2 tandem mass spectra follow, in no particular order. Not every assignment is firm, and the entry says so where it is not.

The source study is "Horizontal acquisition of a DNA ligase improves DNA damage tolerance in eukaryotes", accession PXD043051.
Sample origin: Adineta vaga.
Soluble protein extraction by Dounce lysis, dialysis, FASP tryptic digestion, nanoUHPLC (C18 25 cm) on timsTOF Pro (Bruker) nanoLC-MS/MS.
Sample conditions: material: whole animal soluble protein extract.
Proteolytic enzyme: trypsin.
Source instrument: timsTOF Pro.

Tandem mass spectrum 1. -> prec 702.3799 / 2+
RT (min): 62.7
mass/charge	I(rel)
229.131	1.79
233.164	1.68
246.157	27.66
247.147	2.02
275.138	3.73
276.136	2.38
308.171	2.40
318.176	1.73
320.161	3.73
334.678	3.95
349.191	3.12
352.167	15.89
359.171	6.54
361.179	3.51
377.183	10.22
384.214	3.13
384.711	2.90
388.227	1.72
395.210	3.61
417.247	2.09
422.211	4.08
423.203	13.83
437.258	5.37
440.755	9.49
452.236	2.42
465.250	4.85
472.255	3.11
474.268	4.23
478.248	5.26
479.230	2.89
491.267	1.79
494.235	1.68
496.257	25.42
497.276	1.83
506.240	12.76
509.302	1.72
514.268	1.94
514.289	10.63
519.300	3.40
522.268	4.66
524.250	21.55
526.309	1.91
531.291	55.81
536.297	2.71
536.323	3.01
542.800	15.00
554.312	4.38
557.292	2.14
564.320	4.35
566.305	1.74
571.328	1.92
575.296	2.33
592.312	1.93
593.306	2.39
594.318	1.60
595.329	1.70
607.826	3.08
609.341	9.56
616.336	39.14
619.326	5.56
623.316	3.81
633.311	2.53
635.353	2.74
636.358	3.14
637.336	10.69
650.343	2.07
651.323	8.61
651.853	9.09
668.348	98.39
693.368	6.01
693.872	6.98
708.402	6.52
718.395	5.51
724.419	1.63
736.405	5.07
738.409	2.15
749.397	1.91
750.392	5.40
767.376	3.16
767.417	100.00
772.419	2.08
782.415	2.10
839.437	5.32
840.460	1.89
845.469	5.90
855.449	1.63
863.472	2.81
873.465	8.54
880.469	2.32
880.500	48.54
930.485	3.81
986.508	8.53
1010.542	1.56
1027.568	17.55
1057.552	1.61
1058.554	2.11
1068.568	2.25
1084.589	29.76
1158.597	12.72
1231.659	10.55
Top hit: TAFGFLVHGLDAR (moderate); or TAFGFIVHGLDAR (very weak)
I/L variants: identical fragment masses.
Peak assignments under the best match:
246.157  y2
474.268  y4
531.291  y5
668.348  y6
334.678  y6++
767.417  y7
384.214  y7++
880.500  y8
440.755  y8++
1027.568  y9
514.289  y9++
1084.589  y10
542.800  y10++
1231.659  y11
616.336  y11++
651.853  y12++
320.161  b3
377.183  b4
524.250  b5
637.336  b6
736.405  b7
873.465  b8
930.485  b9
1158.597  b11
229.131  y2-NH3
514.268  y5-NH3
650.343  y6-H2O
651.323  y6-NH3
750.392  y7-NH3
863.472  y8-NH3
1010.542  y9-NH3
607.826  y11-NH3++
359.171  b4-H2O
506.240  b5-H2O
619.326  b6-H2O
718.395  b7-H2O
855.449  b8-H2O
496.257  a5
609.341  a6
845.469  a8
693.368  prec-H2O++
276.136  internal AFG
308.171  internal HGL
352.167  internal FGF
417.247  internal GFLV
423.203  internal AFGF
465.250  internal FGFL
693.872  prec-H2O++ M+1

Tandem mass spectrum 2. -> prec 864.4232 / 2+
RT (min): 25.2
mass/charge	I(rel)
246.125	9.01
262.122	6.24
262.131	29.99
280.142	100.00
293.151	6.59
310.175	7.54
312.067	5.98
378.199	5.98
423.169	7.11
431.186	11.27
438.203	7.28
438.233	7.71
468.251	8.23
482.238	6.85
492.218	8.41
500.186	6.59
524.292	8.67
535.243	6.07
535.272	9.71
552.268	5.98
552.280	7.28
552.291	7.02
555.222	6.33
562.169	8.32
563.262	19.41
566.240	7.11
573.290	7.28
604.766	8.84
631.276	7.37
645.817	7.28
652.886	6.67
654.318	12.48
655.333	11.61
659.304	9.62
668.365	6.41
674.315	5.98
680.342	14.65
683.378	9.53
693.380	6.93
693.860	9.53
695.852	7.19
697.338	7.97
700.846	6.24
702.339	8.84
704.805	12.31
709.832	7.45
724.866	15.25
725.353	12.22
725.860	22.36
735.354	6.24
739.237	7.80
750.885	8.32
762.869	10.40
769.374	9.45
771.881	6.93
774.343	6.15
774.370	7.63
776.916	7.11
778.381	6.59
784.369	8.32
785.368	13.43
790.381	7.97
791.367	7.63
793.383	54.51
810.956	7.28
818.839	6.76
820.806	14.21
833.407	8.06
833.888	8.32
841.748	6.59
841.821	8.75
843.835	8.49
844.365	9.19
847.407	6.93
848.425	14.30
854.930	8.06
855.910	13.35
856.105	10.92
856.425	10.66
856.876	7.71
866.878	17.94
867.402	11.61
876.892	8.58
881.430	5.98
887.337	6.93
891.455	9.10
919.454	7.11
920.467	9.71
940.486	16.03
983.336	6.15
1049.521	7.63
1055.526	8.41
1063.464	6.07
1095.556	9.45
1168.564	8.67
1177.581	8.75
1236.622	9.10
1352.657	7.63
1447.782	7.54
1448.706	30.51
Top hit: AAHPDAATLAEQNQYK (weak); or AAHPDAATIAEQNQYK (weak)
I/L variants: identical fragment masses.
Peak assignments under the best match:
310.175  y2
438.233  y3
552.280  y4
680.342  y5
1236.622  y11
1448.706  y13
724.866  y13++
793.383  y14++
280.142  b3
492.218  b5
563.262  b6
735.354  b8
848.425  b9
919.454  b10
645.817  b13++
709.832  b14++
791.367  b15++
293.151  y2-NH3
535.243  y4-NH3
784.369  y14-H2O++
262.131  b3-H2O
855.910  prec-NH3++